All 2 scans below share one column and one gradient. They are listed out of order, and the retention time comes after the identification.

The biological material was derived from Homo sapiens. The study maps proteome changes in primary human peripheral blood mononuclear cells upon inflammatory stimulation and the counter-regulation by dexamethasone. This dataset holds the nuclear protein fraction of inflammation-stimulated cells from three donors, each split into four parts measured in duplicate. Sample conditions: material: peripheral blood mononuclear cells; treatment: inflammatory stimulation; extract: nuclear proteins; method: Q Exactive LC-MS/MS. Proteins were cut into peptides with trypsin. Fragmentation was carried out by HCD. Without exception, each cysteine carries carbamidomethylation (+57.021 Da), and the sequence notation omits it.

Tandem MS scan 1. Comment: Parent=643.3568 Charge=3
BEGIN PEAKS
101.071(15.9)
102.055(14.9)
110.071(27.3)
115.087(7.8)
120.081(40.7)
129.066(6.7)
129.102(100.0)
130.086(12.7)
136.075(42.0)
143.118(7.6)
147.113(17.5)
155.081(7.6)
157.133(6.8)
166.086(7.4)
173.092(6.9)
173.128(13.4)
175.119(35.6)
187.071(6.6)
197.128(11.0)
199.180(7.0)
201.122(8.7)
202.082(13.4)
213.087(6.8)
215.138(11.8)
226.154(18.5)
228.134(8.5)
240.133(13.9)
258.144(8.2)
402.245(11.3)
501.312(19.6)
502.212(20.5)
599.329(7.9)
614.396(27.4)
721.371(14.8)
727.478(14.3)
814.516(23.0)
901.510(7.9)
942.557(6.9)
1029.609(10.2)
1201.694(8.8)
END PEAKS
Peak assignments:
175.119,y1+
614.396,y5+
814.516,y7+
502.212,b4+
501.312,y4+
101.071,Q immonium
102.055,E immonium
727.478,y6+
240.133,b2-H2O+
402.245,y3+
1029.609,y9+
1201.694,y11+
258.144,b2+
Best hit: KEEDPKTASQSLLVNLR
ID confidence: fairly confident
Not ruled out: none found
Recorded at 71.7 min

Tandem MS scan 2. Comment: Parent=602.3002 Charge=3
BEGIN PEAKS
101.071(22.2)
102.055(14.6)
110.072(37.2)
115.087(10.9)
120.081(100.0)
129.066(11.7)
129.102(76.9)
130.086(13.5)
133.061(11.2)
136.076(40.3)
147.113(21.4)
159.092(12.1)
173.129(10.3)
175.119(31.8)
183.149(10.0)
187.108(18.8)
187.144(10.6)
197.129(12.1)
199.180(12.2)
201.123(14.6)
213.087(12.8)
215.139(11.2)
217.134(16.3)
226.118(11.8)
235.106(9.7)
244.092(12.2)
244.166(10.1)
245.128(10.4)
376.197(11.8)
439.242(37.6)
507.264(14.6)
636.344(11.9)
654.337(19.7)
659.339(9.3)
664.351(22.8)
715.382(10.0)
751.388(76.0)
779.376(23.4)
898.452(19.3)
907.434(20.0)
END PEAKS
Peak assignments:
120.081,F immonium
751.388,y6+
439.242,b5+
175.119,y1+
779.376,b8+
664.351,b7+
101.071,Q immonium
907.434,b9+
654.337,y5+
898.452,y7+
217.134,internal-FP-CO
507.264,y4+
244.092,internal-QN[Deamidated]
226.118,internal-PQ
376.197,y6++
129.066,internal-AG
245.128,internal-FP
Best hit: RPAGGPQN[Deamidated]QFPFQFGR
ID confidence: fairly confident
Not ruled out: none found
Recorded at 105.3 min